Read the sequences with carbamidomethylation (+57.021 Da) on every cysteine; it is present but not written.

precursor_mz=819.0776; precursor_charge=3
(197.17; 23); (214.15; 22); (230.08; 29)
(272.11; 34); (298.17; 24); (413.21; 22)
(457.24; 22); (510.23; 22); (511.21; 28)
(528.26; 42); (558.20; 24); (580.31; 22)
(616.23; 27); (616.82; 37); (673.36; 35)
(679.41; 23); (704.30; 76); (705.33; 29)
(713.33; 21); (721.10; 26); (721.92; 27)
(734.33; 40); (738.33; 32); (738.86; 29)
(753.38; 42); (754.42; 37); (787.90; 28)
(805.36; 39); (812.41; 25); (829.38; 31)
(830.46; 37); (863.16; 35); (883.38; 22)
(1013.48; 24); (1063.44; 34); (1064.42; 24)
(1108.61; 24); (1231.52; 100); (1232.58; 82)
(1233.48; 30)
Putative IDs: {"ANTQLPLANTSLPAEETPTETEK": 0.90}
Modified residues: none; Formula: C104H171N27O41; Precursor error: -0.7 ppm; Matched intensity: 40%; Bonds covered: 6 of 22; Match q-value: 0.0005; Species: Trichodesmium erythraeum
Assigned peaks:
y6 704.30
y7 +T 805.36
y9 +EE 1063.44
y11 +PA 1231.52
y11 2+ 616.23
b5 528.26
b7 +PL 738.33
b5-H2O 510.23
b5-NH3 511.21
y6 13C 705.33
y9 13C 1064.42
y11 13C 1232.58

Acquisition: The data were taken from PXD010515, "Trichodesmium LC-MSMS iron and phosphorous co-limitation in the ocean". Material from Trichodesmium erythraeum IMS101 was analysed. Conditions of this sample: strain: IMS101. Proteolytic enzyme: trypsin. Measurements were performed with Orbitrap Fusion as the instrument. Fragment tolerance: 0.5 m/z.